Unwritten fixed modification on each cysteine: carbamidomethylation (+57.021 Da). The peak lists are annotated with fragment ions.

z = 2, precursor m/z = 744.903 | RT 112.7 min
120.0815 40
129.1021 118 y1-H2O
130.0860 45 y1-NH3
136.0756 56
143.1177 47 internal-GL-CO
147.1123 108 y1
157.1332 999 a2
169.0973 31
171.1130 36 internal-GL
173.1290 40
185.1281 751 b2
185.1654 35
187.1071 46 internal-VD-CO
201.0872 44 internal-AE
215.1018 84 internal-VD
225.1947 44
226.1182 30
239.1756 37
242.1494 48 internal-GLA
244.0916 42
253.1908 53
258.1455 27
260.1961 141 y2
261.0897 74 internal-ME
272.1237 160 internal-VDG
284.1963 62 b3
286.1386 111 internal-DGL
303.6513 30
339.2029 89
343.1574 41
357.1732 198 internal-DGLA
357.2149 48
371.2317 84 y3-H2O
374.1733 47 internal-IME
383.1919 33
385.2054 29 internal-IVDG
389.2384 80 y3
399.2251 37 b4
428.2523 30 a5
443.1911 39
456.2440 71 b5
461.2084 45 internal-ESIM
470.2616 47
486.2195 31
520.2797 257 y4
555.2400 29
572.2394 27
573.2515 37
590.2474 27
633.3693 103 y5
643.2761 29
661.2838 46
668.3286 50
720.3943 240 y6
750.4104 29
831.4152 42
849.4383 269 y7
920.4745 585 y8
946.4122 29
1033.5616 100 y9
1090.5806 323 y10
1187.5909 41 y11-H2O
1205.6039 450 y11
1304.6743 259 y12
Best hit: AIVDGLAESIMELK - 0.99
Calculated monoisotopic mass: 1487.7905 Da
Bonds covered: 12 of 13
Source protein: SPFH domain-containing protein (IGS65_006640, A0AAX1K0Y4)
Species: Streptococcus mutans
Measured neutral mass: 1487.791 Da
Residues the ladder does not order: A1-I2

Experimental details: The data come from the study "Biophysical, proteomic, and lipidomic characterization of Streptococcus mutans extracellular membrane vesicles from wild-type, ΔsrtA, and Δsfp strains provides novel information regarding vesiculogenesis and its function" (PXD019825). The analysed material came from Streptococcus mutans serotype C. Conditions of this sample: material: cytoplasmic membrane; medium: Terleckyj defined medium; genotype: wild type. Cleavage enzyme: trypsin. What were the spectra measured on? Q Exactive HF.